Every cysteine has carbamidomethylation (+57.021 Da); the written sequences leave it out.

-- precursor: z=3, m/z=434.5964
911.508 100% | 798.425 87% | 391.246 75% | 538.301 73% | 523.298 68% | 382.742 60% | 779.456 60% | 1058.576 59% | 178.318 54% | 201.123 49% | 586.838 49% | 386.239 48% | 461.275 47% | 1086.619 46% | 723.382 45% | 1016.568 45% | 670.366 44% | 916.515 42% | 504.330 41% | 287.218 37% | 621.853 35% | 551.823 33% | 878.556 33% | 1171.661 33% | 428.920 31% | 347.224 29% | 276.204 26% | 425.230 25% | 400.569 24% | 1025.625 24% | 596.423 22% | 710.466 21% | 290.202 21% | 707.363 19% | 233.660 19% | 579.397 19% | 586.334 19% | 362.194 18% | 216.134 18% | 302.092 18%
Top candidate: LRVPLNAPFFK - confident
PTMs: none
Formula: C64H100N16O13
Mass error: +1.4 ppm
Cleavages seen: 8 of 10
Precursor neutral mass: 1300.767 Da
Explained peaks:
b4++ 233.66
c2 287.22
b5++ 290.20
b6++ 347.22
y6++ 362.19
b7++ 382.74
z3 425.23
prec-NH3+++ 428.92
y4 538.30
b5 579.40
y10-NH3++ 586.33
z10++ 586.84
c5 596.42
z6 707.36
c6 710.47
y6 723.38
c8 878.56
z9 1016.57
c9 1025.63
y10-NH3 1171.66

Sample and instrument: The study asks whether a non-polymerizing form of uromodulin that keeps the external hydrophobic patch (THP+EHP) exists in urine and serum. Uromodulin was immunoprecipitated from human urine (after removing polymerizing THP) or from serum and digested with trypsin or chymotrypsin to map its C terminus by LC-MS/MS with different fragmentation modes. Sample details: organism: Homo sapiens; method: Orbitrap Fusion Lumos, trypsin digest, EThcD. For digestion, trypsin was used. For these spectra the fragmentation method was EThcD.